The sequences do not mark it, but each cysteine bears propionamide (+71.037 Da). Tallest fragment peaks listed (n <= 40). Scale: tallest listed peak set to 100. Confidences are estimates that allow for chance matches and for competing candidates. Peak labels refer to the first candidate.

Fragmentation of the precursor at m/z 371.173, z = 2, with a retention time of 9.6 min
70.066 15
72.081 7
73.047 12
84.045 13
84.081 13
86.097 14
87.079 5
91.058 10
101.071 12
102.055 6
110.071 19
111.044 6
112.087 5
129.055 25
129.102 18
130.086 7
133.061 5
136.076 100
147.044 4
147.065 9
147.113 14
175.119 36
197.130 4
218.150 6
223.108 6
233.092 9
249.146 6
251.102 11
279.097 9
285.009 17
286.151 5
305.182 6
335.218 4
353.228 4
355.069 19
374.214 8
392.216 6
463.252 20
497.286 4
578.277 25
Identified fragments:
mz,ion
147.113,y1
218.150,y2
305.182,y3
392.216,y4
463.252,y5
578.277,y6
279.097,b2
129.102,y1-18
130.086,y1-17
251.102,a2
84.081,imm. K-17
136.076,imm. Y
Putative IDs:
1) YDASSAK (99%)
Molecular formula: C31H48N8O13; Monoisotopic mass: 740.3341 Da; Matched intensity: 45%; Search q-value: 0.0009; From protein: Carbonic anhydrase (CA13, F1MIP9); Residues: 52-58

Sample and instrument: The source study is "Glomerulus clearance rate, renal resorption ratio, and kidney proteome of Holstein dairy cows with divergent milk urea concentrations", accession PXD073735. Sample species: Bos taurus. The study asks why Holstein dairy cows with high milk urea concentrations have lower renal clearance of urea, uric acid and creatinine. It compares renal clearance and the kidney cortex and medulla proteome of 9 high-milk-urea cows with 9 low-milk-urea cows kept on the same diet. Sample conditions: strain: German Holstein; material: kidney cortex and medulla; medium: total mixed ration, 15% crude protein. Protease used: trypsin. The instrument used was Q Exactive HF.